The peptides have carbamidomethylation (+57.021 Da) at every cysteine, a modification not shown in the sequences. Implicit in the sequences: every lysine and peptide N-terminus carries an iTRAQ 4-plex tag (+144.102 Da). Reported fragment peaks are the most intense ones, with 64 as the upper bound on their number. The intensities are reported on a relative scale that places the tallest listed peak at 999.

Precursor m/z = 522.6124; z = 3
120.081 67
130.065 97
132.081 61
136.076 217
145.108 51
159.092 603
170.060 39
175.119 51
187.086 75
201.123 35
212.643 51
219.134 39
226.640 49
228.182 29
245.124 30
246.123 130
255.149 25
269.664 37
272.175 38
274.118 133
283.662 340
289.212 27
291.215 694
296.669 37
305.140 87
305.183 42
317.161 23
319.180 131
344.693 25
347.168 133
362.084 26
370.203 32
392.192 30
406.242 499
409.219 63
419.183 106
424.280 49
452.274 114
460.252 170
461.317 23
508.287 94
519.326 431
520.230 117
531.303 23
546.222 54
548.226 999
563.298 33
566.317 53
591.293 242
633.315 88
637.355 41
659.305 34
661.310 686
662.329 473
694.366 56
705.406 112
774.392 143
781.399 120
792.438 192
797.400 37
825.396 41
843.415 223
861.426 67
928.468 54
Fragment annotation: y1 +K at 291.215, y2 +D at 406.242, y3 +L at 519.326, y4 +W at 705.406, y5 +S at 792.438, b1 +C at 305.140, b2 +N at 419.183, b3 +E at 548.226, b4 +I at 661.310, b5 +I at 774.392, b6 +S at 861.426, y4-17^2 at 344.693, b6-18 at 843.415, a3 at 520.230, a4 at 633.315, IS internal at 201.123, SW-28 internal at 246.123, SW internal at 274.118, W immonium at 159.092, cleaved tag at 145.108
Call: CNEIISWLDK
Probability correct: 0.99
Lower-ranked matches: nothing close
Mods: only the fixed ones
Chemical formula: C64[13C]6H112N16[15N]2O20S
Bond coverage: 9 of 9
Order not shown by the fragments: none

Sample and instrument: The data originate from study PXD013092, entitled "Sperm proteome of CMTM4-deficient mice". The biological material was derived from Mus musculus. The sample: material: sperm; itraq mix: Cmtm4 knockout and wild type. Peptides were generated by digestion with trypsin. Acquired on Q Exactive.